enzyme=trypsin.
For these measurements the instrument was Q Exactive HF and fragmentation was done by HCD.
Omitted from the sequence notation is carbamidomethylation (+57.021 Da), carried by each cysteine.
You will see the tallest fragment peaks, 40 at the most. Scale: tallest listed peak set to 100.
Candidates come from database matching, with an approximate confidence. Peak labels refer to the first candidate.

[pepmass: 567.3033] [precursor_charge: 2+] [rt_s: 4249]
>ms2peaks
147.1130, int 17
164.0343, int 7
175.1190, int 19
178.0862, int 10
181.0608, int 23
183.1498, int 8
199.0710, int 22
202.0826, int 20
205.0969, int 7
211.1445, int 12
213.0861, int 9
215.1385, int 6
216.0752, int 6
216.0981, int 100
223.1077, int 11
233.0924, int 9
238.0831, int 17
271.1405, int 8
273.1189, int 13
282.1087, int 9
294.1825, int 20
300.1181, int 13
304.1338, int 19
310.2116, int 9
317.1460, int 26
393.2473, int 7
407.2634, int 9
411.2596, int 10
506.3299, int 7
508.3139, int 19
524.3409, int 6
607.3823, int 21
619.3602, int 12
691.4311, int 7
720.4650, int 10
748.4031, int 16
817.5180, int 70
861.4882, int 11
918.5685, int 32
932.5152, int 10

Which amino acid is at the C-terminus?
R (arginine).

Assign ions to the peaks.
ion	m/z
y1	175.1190
y5	619.3602
y6	748.4031
y7	861.4882
b2	202.0826
b3	273.1189

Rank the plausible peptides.
NSALEMILSR
ID confidence: 0.99
Further peaks fit a co-eluting peptide: SQTPLVTLFK (2+, m/z 567.33): y1 147.1130, b2 216.0981, y2 294.1825, b3 317.1460, y3 407.2634, y4 508.3139, y5 607.3823, y6 720.4650, y7 817.5180, y8 918.5685